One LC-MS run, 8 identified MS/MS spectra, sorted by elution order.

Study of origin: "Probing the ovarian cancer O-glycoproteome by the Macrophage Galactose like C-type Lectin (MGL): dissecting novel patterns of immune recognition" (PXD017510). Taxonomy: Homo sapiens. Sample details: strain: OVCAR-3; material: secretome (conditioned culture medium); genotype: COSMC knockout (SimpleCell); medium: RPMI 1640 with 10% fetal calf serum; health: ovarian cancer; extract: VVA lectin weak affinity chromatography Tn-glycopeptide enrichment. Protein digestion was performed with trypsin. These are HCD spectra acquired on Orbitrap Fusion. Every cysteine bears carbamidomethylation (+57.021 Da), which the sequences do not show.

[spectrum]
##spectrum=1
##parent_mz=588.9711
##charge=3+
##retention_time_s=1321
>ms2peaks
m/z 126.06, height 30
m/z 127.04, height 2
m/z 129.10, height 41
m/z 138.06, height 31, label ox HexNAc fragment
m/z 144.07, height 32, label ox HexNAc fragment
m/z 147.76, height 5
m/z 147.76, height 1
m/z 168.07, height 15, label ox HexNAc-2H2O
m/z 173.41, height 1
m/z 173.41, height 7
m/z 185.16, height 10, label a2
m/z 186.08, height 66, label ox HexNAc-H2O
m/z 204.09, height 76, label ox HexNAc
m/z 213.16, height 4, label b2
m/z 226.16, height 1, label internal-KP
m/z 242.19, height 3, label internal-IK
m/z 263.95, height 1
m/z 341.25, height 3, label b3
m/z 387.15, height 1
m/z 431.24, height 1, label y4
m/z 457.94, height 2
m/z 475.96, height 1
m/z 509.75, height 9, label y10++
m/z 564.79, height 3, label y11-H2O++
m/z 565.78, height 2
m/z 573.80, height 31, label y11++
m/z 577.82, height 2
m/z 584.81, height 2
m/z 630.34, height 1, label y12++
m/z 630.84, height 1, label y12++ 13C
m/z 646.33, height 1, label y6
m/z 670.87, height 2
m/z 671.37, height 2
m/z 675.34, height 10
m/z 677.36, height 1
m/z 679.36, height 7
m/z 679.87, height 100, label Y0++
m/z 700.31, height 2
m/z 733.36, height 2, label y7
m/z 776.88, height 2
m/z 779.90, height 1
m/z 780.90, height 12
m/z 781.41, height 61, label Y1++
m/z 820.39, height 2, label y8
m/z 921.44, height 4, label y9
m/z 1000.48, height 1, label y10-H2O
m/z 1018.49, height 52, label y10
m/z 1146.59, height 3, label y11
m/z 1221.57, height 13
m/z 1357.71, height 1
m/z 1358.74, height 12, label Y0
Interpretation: VIKPTSSNTAQGR with O-linked sugar of composition HexNAc2 (+406.159 Da); the site is not settled
Confidence in the match: probable, 90%

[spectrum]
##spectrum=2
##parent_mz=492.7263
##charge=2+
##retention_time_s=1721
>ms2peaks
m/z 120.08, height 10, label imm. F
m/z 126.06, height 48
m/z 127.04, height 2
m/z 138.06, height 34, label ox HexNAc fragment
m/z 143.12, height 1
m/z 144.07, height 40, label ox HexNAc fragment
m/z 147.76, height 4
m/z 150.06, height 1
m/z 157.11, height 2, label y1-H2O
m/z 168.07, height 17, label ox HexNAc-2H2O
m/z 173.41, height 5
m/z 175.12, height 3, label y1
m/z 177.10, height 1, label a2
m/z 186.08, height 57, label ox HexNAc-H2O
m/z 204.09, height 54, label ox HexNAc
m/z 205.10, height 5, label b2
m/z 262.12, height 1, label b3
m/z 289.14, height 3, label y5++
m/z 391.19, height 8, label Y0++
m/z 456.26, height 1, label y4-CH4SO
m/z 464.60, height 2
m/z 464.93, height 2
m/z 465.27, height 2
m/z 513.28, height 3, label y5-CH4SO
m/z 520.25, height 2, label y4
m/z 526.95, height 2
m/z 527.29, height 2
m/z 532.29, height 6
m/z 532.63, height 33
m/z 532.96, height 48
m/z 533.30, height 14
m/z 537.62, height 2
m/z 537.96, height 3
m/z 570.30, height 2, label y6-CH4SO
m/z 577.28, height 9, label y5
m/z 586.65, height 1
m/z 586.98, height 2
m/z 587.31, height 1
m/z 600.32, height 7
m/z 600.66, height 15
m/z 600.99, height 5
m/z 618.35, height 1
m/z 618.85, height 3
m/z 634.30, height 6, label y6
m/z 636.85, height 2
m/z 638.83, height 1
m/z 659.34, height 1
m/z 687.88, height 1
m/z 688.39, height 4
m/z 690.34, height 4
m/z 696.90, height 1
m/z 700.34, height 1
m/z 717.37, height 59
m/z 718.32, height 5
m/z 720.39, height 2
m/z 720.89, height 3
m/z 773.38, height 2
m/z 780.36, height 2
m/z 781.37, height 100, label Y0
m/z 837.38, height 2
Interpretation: FGGPM[Oxidation]T[Glycan:O-HexNAc1]R
Confidence in the match: probable, 90%
Calculated monoisotopic mass: 983.4382 Da | Protein's organism: Homo sapiens | Order not shown by the fragments: P4-T6

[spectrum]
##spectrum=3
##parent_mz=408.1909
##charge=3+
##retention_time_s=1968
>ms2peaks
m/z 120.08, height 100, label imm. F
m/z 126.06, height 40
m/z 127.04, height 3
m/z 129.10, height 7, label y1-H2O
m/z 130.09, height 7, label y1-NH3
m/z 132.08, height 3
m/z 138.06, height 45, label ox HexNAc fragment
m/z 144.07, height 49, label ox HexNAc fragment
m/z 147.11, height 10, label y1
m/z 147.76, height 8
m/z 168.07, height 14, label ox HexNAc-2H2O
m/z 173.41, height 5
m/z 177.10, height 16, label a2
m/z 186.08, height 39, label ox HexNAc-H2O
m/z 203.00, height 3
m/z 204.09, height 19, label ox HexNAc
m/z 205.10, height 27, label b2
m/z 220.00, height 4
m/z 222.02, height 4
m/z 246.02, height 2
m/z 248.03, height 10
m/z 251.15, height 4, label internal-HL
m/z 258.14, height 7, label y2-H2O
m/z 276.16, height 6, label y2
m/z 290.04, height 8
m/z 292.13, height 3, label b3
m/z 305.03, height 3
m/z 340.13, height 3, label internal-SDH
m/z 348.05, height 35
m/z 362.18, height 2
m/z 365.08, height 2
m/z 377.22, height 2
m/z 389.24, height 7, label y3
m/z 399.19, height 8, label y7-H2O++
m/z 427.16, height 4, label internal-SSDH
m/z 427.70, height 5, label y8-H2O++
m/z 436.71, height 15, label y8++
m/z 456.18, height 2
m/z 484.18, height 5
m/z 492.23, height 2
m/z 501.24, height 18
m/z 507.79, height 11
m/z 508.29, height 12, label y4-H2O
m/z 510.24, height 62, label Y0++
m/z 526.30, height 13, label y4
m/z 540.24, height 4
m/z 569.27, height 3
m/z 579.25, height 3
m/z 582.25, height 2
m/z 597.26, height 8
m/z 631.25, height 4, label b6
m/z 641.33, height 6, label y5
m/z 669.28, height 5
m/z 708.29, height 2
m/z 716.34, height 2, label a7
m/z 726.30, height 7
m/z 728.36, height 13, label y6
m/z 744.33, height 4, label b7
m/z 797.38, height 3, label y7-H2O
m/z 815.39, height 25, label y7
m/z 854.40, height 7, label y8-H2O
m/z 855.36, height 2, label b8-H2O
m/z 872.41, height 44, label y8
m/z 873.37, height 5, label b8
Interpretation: FGSSDHLEK with O-linked sugar of composition HexNAc1 (+203.079 Da) (unlocalised)
Confidence in the match: probable, 90%

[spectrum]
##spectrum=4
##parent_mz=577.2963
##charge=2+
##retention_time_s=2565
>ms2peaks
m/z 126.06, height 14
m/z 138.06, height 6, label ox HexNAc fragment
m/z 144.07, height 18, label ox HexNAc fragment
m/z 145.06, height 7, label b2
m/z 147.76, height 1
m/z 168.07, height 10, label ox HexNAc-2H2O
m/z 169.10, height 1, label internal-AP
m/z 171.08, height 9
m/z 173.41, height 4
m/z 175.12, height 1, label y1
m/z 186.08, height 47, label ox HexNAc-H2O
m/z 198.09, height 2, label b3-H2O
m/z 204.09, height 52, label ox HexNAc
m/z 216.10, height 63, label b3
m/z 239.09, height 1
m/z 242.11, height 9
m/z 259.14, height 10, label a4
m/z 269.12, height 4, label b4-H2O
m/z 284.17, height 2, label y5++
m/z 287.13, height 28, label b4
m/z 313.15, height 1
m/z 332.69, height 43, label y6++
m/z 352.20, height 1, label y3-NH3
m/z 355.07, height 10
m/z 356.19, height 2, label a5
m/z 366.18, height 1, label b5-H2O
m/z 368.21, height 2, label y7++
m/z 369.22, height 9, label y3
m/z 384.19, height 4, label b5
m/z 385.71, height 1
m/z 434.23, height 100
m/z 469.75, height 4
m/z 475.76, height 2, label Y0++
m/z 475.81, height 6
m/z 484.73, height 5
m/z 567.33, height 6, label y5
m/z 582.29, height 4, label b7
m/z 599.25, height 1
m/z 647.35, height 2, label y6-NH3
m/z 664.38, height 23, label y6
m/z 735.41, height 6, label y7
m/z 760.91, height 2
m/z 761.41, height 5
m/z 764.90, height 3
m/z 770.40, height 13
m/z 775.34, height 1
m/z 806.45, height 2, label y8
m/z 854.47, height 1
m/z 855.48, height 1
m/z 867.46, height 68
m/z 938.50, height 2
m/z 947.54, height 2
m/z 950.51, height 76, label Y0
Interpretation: SGAAPPTPPR, carrying O-linked sugar of composition HexNAc1 (+203.079 Da) at an undetermined site
Confidence in the match: probable, 90%

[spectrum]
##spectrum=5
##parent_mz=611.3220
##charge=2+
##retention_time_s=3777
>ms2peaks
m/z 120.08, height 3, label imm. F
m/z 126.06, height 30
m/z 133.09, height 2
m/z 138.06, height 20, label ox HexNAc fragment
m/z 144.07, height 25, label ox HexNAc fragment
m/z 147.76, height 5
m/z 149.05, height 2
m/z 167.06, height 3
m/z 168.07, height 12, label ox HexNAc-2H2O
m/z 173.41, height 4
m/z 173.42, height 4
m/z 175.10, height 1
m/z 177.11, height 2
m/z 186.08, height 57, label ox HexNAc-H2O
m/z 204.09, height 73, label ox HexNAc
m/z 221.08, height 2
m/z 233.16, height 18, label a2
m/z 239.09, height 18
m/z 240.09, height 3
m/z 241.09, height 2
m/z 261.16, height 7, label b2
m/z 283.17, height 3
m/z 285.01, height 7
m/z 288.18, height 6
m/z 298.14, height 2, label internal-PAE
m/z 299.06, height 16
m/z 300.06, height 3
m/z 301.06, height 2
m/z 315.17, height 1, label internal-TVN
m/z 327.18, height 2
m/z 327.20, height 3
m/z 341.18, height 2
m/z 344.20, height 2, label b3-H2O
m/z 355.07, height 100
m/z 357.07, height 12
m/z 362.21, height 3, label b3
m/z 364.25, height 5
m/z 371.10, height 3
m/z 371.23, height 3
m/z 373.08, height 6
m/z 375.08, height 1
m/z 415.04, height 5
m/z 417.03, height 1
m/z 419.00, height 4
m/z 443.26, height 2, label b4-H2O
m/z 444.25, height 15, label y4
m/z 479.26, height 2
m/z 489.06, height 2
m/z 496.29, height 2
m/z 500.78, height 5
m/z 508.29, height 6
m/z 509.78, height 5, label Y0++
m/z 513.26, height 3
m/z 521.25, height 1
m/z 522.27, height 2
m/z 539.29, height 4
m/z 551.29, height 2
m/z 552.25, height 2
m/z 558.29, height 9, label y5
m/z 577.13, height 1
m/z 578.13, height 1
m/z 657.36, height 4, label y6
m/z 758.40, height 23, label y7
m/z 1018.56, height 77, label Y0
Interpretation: FIT[Glycan:O-HexNAc1]VNPAEK
Confidence in the match: probable, 90%
Calculated monoisotopic mass: 1220.6289 Da | Protein's organism: Homo sapiens | Order not shown by the fragments: F1-I2, P6-K9

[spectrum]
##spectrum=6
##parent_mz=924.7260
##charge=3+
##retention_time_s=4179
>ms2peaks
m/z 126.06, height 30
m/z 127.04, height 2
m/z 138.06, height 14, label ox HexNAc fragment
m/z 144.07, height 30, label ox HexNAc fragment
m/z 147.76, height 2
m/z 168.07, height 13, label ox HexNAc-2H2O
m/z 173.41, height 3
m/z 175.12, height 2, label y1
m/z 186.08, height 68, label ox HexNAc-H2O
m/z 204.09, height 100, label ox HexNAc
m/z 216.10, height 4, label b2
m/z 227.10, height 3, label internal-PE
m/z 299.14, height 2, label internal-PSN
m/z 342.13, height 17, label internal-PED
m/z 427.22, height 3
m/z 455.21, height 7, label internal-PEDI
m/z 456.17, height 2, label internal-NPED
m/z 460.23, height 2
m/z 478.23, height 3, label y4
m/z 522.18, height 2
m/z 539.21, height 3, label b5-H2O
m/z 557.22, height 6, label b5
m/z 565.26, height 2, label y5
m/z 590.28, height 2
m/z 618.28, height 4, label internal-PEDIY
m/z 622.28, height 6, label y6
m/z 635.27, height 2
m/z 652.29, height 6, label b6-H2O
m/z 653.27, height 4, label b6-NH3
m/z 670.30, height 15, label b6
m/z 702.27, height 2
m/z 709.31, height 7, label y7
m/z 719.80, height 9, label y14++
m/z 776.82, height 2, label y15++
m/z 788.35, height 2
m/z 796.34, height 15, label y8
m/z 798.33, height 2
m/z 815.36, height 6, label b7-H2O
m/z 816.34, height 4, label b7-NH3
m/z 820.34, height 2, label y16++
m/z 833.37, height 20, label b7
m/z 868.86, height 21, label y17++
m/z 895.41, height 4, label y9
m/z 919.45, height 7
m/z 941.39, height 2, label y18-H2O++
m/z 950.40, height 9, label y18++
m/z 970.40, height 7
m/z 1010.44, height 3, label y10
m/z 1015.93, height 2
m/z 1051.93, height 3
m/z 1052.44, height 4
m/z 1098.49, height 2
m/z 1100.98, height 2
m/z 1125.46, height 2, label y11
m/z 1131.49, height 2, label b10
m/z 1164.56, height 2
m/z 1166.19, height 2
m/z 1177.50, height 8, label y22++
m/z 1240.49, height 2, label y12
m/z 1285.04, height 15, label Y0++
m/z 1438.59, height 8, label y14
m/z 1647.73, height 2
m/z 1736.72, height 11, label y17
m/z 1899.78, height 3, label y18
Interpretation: TNPEDIYPSNPTDDDVSSGSSSER with O-linked sugar of composition HexNAc1 (+203.079 Da) (unlocalised)
Confidence in the match: probable, 90%

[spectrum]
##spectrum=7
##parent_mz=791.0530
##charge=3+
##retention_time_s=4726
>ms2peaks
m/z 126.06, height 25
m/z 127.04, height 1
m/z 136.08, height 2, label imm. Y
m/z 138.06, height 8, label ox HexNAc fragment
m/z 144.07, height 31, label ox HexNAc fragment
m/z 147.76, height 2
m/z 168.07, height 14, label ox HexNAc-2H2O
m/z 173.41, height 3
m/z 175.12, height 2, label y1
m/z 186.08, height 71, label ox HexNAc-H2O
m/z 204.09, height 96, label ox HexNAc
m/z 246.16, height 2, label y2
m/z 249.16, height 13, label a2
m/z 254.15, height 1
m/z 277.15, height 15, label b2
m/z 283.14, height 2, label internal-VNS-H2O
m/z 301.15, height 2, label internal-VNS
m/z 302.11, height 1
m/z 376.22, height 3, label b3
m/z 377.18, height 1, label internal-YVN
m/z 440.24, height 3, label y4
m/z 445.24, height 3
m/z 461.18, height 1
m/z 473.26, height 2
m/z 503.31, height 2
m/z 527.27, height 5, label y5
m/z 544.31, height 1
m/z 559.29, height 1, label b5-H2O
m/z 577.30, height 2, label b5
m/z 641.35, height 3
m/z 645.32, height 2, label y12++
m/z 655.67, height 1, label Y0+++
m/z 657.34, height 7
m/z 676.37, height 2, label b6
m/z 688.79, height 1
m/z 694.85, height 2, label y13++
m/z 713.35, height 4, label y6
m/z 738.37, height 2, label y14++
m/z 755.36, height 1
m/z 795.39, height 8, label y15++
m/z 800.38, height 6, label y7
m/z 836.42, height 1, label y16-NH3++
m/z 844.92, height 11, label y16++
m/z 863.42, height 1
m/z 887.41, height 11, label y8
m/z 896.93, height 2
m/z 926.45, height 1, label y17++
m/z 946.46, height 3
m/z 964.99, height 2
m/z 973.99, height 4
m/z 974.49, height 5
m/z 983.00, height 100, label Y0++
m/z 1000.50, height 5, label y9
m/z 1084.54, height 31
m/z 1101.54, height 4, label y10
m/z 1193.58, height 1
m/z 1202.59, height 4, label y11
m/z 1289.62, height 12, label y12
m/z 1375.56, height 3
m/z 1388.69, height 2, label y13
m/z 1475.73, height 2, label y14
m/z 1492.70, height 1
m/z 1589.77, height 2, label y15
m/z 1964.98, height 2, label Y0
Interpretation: LYVNSVSTTLSSWSGHAR with O-linked sugar of composition HexNAc2 (+406.159 Da) (unlocalised)
Confidence in the match: probable, 90%

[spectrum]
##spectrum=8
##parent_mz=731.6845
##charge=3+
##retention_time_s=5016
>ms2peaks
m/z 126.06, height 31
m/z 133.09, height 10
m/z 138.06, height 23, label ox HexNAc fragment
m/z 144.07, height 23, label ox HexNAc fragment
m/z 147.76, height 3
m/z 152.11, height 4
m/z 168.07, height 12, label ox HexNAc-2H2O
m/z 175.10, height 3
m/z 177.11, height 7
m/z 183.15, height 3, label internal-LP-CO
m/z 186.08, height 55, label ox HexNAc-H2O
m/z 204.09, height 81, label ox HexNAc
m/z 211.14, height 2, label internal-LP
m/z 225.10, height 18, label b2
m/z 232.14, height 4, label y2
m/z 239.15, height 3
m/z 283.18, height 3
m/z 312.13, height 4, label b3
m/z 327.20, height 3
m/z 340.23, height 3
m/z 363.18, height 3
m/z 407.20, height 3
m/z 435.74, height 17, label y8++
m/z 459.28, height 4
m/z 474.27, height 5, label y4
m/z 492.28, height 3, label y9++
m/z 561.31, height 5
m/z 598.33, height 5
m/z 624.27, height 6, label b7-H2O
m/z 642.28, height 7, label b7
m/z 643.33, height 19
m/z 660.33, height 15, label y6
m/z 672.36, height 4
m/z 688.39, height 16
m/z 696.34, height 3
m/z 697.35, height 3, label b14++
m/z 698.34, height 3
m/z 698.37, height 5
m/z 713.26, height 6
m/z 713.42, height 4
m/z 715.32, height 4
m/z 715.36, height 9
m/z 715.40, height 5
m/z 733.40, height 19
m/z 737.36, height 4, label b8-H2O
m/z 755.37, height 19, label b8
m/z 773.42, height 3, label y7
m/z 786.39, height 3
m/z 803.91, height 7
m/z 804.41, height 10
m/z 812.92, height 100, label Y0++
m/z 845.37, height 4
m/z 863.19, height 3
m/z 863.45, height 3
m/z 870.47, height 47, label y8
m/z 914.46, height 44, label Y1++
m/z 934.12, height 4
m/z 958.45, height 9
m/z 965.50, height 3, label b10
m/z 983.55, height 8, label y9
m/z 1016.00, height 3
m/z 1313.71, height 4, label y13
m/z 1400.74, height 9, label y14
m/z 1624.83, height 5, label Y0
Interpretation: SHSSGSVLPLGELEGR, carrying O-linked sugar of composition HexNAc2Hex1 (+568.212 Da) at an undetermined site
Confidence in the match: probable, 90%